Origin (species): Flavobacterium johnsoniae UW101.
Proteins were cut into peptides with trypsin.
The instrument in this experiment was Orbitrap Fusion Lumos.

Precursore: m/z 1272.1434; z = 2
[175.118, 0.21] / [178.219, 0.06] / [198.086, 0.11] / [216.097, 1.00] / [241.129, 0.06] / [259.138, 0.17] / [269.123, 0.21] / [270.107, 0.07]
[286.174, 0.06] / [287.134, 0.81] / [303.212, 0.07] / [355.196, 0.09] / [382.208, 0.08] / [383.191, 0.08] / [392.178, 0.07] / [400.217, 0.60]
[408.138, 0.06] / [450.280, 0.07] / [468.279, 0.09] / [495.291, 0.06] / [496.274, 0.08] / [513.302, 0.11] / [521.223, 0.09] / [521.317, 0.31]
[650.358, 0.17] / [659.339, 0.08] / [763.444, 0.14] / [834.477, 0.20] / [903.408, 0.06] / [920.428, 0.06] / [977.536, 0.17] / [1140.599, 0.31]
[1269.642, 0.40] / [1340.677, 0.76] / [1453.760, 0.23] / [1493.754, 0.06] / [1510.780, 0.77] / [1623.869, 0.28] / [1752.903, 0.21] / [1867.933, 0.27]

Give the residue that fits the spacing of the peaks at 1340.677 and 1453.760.
Measured gap 113.083 versus residue mass 113.084: a match to leucine or isoleucine (L/I).

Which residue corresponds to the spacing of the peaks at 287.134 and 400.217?
For a gap of 113.083, the match is leucine or isoleucine (L/I), with residue mass 113.084.

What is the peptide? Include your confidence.
NTAILYDELGLAEYE[Methyl]AIEAFKR
Certainty: high
Could also be: none close

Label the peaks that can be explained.
  175.118 y_1
  303.212 y_2
  450.280 y_3
  521.317 y_4
  650.358 y_5
  763.444 y_6
  834.477 y_7
  977.536 y_8
  1140.599 y_9
  1269.642 y_10
  1340.677 y_11
  1453.760 y_12
  1510.780 y_13
  1623.869 y_14
  1752.903 y_15
  1867.933 y_16
  216.097 b_2
  287.134 b_3
  400.217 b_4
  513.302 b_5
  920.428 b_8
  1493.754 y_13-NH3
  198.086 b_2-H2O
  269.123 b_3-H2O
  270.107 b_3-NH3
  382.208 b_4-H2O
  383.191 b_4-NH3
  495.291 b_5-H2O
  496.274 b_5-NH3
  659.339 b_6-NH3
  903.408 b_8-NH3
  259.138 a_3
  286.174 internal-TAI
  392.178 internal-LYD
  408.138 internal-YDE
  521.223 internal-LYDE